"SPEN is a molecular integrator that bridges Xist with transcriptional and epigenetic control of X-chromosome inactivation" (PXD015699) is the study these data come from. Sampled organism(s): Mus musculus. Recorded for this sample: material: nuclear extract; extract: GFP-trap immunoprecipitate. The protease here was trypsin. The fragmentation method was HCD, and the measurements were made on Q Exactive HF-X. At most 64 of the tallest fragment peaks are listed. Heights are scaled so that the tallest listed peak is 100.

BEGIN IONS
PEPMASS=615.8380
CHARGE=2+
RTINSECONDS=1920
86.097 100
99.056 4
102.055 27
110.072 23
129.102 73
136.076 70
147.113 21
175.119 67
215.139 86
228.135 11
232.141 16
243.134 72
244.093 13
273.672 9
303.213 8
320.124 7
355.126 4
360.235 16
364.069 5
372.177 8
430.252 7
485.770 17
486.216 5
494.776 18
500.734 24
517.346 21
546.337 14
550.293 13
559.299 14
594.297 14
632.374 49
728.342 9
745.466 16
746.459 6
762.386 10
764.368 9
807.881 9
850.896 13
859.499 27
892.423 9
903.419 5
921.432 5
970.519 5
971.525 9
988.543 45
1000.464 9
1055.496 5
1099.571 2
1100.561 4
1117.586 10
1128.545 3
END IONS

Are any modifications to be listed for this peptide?
Nope.

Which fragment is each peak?
y1 at 175.119; y2 at 303.213; y4 at 517.346; y5 at 632.374; y7 at 859.499; y7++ at 430.252; y8 at 988.543; y8++ at 494.776; y9 at 1117.586; y9++ at 559.299; b2 at 243.134; b3 at 372.177; b4 at 486.216; y8-NH3 at 971.525; y8-H2O++ at 485.770; y9-H2O at 1099.571; y9-NH3 at 1100.561; y9-H2O++ at 550.293; a2 at 215.139; NI internal at 228.135; EN internal at 244.093; immonium L/I at 86.097; immonium E at 102.055

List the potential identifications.
LEENIDTIKR, probability 0.99

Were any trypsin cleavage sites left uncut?
1 in total, after K9.

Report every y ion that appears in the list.
y1, y2, y4, y5, y7, y8 and y9.

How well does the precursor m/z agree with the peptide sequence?
Calculation gives m/z 615.8381, hence an error of -0.1 ppm.

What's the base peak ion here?
m/z 86.097, ion immonium L/I, the immonium ion of leucine or isoleucine.